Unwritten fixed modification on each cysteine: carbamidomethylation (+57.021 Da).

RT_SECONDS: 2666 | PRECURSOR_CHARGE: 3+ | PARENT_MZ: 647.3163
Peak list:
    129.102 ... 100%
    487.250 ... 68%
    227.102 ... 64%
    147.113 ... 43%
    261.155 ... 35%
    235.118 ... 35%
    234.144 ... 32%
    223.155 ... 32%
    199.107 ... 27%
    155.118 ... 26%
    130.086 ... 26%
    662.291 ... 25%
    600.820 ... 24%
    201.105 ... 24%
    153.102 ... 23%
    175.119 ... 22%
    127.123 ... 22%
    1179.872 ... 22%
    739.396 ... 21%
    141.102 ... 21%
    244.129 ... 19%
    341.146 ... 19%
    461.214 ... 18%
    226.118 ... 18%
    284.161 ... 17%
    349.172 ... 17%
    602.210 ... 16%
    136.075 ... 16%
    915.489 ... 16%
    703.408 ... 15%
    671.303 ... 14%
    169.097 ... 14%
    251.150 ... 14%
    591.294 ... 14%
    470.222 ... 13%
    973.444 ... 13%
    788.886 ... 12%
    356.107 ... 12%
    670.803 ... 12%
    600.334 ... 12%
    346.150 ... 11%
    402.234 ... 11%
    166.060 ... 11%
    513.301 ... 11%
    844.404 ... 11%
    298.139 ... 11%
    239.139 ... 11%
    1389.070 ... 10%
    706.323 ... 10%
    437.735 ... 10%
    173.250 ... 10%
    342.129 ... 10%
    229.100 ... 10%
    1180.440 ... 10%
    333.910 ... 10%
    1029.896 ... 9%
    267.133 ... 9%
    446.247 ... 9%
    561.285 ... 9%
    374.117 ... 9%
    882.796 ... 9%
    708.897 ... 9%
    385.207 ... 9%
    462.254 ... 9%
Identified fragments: 127.123 (a1), 129.102 (y1-H2O), 130.086 (y1-NH3), 147.113 (y1), 155.118 (b1), 244.129 (y4 2+), 261.155 (y2), 267.133 (b2-NH3), 284.161 (b2), 341.146 (internal-PEN), 356.107 (internal-EED-H2O), 374.117 (internal-EED), 385.207 (b3), 470.222 (y4-NH3), 487.250 (y4), 513.301 (b4), 600.334 (y5), 602.210 (internal-PMEED), 662.291 (b11-NH3 2+), 670.803 (b11 2+), 671.303 (b11 2+ M+1), 739.396 (b6), 844.404 (y7), 973.444 (y8)
Candidate: [Delta:H(2)C(2)]-KETKPEPMEEDLPENK (fairly high, 90%)
Theoretical neutral mass: 1938.9245 Da | Precursor mass error: +1.3 ppm | Cleavages seen: 11 of 15 | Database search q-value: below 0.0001 | From protein: Stress-induced-phosphoprotein 1 (STIP1, P31948) | Taxon: Homo sapiens | Observed mass: 1938.927 Da

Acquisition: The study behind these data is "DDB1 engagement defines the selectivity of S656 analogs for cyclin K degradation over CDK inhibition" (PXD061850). Species of origin: Homo sapiens. For digestion, trypsin was used. Recorded with HCD fragmentation (instrument: Q Exactive HF).